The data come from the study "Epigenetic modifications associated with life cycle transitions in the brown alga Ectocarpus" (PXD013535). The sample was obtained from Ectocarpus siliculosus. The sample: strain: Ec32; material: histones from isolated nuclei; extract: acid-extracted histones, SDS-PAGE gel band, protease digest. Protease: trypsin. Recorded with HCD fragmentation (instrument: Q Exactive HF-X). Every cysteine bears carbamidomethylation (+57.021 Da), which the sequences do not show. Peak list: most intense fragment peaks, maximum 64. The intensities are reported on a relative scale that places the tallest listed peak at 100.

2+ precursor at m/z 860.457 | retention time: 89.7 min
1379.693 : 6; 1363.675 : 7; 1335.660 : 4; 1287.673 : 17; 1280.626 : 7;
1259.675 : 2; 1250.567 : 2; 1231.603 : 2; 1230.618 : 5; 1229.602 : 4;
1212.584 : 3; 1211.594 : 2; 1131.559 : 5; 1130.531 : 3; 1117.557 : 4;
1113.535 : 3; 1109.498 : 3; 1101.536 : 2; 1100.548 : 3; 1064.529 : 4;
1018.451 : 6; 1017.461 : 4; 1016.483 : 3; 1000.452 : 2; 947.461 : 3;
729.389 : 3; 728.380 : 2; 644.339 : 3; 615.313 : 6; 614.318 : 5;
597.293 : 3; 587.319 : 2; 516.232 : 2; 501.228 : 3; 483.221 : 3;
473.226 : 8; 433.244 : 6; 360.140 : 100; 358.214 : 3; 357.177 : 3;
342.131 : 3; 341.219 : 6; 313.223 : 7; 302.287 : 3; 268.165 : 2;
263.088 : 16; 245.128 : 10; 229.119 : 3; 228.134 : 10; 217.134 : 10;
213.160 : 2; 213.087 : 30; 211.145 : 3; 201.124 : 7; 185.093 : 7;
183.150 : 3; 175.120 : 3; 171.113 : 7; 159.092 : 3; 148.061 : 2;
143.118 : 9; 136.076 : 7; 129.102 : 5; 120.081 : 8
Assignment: AVGIVSEVRDFNPFLG
Match confidence: very likely
Elemental formula: C79H122N20O23 | Calculated mass: 1718.8992 Da | Explained intensity: 22% | Bonds covered: 6 of 15 | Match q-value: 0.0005 | Organism: Ectocarpus siliculosus
Labelled peaks: 120.081 immonium F | 143.118 a2 | 171.113 b2 | 228.134 b3 | 313.223 a4 | 341.219 b4 | 358.214 int PFL | 433.244 y4 | 587.319 b11++ | 644.339 b12++ | 1259.675 a12 | 1280.626 y11 | 1287.673 b12 | 1379.693 y12